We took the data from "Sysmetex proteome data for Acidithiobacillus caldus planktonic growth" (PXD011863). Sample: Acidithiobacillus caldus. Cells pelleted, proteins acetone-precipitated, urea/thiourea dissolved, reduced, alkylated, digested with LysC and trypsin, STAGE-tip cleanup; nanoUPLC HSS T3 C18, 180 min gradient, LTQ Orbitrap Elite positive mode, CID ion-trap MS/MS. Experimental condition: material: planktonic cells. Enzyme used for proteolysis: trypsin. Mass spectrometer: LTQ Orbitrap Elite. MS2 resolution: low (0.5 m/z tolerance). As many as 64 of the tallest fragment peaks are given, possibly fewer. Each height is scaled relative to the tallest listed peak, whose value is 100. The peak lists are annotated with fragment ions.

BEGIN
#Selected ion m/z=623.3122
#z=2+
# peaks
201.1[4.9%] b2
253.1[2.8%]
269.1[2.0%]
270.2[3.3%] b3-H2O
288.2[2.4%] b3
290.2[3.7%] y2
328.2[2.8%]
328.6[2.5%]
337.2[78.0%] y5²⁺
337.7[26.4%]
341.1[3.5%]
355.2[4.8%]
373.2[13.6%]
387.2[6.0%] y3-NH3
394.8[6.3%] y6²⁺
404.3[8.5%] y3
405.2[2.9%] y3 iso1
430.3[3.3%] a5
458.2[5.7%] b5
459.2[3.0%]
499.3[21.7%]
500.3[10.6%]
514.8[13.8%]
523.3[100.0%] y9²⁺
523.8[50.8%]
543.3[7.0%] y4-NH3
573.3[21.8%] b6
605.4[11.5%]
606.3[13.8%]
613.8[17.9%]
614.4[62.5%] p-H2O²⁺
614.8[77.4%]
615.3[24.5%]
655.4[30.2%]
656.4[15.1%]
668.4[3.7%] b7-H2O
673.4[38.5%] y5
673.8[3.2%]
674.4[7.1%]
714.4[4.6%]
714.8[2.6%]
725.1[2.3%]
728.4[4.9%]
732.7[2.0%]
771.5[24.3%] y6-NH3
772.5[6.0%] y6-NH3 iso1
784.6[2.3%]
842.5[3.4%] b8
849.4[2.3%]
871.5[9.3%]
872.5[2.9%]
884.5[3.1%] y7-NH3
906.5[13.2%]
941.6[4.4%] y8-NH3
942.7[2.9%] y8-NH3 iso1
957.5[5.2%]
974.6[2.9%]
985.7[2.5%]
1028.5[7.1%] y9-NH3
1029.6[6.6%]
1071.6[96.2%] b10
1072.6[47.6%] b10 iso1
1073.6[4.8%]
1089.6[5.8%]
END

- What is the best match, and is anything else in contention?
  AESGIDLRNDR
Reliability: almost certain, 99%
Other candidates: none